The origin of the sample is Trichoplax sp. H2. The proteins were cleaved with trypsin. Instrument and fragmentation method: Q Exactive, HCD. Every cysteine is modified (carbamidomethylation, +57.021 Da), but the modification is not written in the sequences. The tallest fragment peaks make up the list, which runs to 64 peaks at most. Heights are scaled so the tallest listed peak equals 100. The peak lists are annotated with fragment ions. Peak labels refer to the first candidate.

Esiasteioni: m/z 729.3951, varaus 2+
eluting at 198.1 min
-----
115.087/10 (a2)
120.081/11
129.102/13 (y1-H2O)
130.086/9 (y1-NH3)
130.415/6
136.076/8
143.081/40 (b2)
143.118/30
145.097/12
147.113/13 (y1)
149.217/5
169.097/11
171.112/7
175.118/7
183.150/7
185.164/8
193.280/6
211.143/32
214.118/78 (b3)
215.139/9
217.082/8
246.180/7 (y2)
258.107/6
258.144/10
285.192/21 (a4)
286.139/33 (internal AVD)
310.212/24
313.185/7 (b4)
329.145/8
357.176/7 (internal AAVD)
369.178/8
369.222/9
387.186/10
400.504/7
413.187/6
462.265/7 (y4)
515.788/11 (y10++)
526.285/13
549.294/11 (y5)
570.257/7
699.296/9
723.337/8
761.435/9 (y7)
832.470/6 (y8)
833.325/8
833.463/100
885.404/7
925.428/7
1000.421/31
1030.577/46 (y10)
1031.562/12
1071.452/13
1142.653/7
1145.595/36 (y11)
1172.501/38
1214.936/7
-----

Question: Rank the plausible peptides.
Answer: AAAVDPTAIVSTDVK, 99%

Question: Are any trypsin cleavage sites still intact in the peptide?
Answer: None.

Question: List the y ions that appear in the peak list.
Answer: y1, y2, y4, y5, y7, y8, y10 and y11.

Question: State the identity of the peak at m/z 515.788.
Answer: The peak at m/z 515.788 comes from y10++, that is, the last 10 residues (PTAIVSTDVK), charge 2+.

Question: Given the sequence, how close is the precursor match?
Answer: Computed m/z 729.3959, giving -1.1 ppm error.